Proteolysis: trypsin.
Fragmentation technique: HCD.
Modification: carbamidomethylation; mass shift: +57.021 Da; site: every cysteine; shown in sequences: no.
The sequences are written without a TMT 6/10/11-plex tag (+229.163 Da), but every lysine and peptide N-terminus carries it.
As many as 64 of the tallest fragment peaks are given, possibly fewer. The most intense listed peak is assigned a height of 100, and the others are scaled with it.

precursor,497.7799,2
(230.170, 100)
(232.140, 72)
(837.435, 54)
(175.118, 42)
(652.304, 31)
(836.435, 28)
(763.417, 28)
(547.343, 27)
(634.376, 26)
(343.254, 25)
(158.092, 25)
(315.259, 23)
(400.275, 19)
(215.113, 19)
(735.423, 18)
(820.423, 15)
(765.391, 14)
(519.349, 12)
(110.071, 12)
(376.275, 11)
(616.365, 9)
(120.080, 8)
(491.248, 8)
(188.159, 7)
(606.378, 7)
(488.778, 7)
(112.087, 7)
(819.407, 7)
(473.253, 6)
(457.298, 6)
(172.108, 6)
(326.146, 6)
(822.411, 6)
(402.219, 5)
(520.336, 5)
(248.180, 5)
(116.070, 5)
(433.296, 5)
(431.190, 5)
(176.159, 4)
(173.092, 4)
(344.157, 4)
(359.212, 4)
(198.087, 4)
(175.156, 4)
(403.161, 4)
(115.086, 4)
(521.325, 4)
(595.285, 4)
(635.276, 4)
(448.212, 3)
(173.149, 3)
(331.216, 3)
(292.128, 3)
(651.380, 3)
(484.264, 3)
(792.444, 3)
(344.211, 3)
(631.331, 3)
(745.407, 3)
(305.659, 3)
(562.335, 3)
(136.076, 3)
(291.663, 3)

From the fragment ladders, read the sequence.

In neutral form, the 2+ precursor at m/z 497.7799 has a mass of 993.545 Da.

y series (read from the C-terminus; start 19.018, water plus a proton):
y1 175.118: +156.100 = R
y2 232.140: +57.022 = G
y4 448.212: +216.072 = possibly D + T, or E + S (order not shown)
y5 595.285: +147.073 = F
y6 652.304: +57.019 = G
Gap between the last y ion and the whole peptide (MH+): 342.25 = L/I with the terminal +229.16

b ions, from the N-terminus, starting at a proton (1.007):
b1 343.254: +342.247 = L/I with the terminal +229.16
b2 400.275: +57.021 = G
b3 547.343: +147.068 = F
b4 634.376: +87.033 = S
b5 763.417: +129.041 = E
From the last b ion up to MH+ less water: 213.12 = possibly G + R, or N + V (order not shown)

Matched to IGFSEGR, 993.545 Da calc. Note that the steps do not separate L from I.

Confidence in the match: 99%
Identified fragments: [(175.12, "y1"), (232.14, "y2"), (448.21, "y4"), (595.29, "y5"), (652.30, "y6"), (343.25, "b1"), (400.28, "b2"), (547.34, "b3"), (634.38, "b4"), (763.42, "b5"), (158.09, "y1-17"), (215.11, "y2-17"), (344.16, "y3-17"), (431.19, "y4-17"), (635.28, "y6-17"), (616.37, "b4-18"), (745.41, "b5-18"), (315.26, "a1"), (519.35, "a3"), (606.38, "a4"), (735.42, "a5"), (488.78, "parent-18^2"), (292.13, "int GFS"), (112.09, "imm(R-17)"), (120.08, "imm(F)"), (230.17, "cleaved tag")]